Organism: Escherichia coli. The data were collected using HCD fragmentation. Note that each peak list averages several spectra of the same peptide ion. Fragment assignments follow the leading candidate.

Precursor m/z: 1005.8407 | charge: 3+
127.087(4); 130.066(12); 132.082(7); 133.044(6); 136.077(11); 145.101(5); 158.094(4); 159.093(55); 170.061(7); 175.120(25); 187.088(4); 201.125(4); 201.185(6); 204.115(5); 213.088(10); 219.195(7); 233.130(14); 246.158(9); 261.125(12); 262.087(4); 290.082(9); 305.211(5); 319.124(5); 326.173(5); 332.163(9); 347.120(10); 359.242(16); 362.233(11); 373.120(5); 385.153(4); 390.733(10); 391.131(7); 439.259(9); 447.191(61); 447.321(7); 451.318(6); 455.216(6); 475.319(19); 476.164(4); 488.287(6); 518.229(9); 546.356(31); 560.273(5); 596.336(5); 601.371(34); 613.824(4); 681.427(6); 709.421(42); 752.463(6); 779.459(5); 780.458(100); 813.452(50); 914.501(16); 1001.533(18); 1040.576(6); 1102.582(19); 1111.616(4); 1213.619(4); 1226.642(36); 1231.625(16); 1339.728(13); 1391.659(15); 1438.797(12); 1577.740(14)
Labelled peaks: y1 +R (175.120) | y2 +A (246.158) | y3 +L (359.242) | y4 +E (488.287) | y5 +L (601.371) | y7 +PD (813.452) | y8 +T (914.501) | y9 +S (1001.533) | y10 +T (1102.582) | y11 +E (1231.625) | y12 +C[+57.0215] (1391.659) | y13 +W (1577.740) | b1 +[+304.2054]-G (362.233) | b2 +L (475.319) | b3 +A (546.356) | b4 +Y (709.421) | b5 +A (780.458) | b7 +PY (1040.576) | b8 +A (1111.616) | b9 +D (1226.642) | b10 +L (1339.728) | b11 +V (1438.797) | y1-NH3 (158.094) | y11-H2O (1213.619) | a4 (681.427) | a5 (752.463) | PD internal (213.088) | PY-CO internal (233.130) | PY internal (261.125) | C[+57.0215]E-CO internal (262.087) | C[+57.0215]E internal (290.082) | WC[+57.0215]-CO internal (319.124) | PDL internal (326.173) | YAP internal (332.163) | WC[+57.0215] internal (347.120) | C[+57.0215]ET-H2O internal (373.120) | C[+57.0215]ET internal (391.131) | PYAD internal (447.191) | PDLE internal (455.216) | WC[+57.0215]E internal (476.164) | PYADL internal (560.273) | Imm-C(cam) (133.044) | Imm-Y (136.077) | Imm-W (159.093) | whole tag (305.211)
Shortlist: {"[+304.2054]-GLAYAPYADLVWC[+57.0215]ETSTPDLELAR": "99%"}
PTMs: an iTRAQ 8-plex tag on the N-terminus and carbamidomethylation on C13
Molecular formula: C129[13C]7H207N32[15N]O42S
Cleavages seen: 21 of 23
From protein: Isocitrate lyase (aceA, P0A9G6)
Location: 276-299